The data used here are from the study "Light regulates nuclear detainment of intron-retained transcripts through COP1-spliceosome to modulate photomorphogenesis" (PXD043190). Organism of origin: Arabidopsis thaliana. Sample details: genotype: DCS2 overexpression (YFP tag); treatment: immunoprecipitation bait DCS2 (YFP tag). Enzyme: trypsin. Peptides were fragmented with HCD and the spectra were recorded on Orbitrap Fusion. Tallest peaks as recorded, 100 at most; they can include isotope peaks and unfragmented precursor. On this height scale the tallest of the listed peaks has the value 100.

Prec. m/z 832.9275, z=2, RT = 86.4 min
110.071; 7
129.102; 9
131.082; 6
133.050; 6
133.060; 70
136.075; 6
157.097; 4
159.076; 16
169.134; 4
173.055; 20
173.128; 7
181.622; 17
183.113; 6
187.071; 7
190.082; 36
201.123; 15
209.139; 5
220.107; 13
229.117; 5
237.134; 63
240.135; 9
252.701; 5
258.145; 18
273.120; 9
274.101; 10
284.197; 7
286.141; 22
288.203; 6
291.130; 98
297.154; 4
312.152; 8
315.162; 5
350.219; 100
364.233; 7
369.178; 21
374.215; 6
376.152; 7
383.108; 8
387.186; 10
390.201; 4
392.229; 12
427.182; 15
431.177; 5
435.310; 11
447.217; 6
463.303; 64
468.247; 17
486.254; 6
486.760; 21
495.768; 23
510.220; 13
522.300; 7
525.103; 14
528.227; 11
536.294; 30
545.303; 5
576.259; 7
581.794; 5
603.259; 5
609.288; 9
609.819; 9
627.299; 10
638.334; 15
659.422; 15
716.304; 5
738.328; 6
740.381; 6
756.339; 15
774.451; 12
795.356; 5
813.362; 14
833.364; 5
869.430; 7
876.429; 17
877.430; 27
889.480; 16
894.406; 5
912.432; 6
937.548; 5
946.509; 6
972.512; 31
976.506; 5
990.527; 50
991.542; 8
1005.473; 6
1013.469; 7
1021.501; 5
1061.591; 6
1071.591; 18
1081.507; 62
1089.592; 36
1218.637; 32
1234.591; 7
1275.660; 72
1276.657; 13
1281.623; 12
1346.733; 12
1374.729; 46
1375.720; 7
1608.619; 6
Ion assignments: 133.060 -> y1; 190.082 -> y2; 291.130 -> y3; 390.201 -> y4; 447.217 -> y5; 576.259 -> y6; 237.134 -> b2; 350.219 -> b3; 463.303 -> b4; 659.422 -> b6; 774.451 -> b7; 889.480 -> b8; 990.527 -> b9; 495.768 -> b9(2+); 1089.592 -> b10; 545.303 -> b10(2+); 1218.637 -> b11; 609.819 -> b11(2+); 1275.660 -> b12; 638.334 -> b12(2+); 1374.729 -> b13; 173.055 -> y2-17; 273.120 -> y3-18; 274.101 -> y3-17; 972.512 -> b9-18; 486.760 -> b9-18(2+); 1071.591 -> b10-18; 536.294 -> b10-18(2+); 209.139 -> a2; 435.310 -> a4; 1346.733 -> a13; 129.102 -> int GV-28; 131.082 -> int TG-28; 157.097 -> int GV; 159.076 -> int TG; 173.128 -> int TV-28; 183.113 -> int TV-18; 187.071 -> int EG; 201.123 -> int TV; 229.117 -> int VE; 240.135 -> int GVT-18; 258.145 -> int GVT; 286.141 -> int VEG; 364.233 -> int HIL; 387.186 -> int TVEG; 427.182 -> int PVDD; 431.177 -> int VDDT; 528.227 -> int PVDDT; 627.299 -> int PVDDTV; 110.071 -> Imm-H; 1276.657 -> b12 M+1
Proposed peptides:
#1 VHILPVDDTVEGVTGN | 0.99
Chemical formula: C72H117N19O26
Mass error: -0.8 ppm
Explained intensity: 71%
Cleavages seen: 13 of 15
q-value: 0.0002
Observed mass: 1663.840 Da
Termini: one end was not made by the enzyme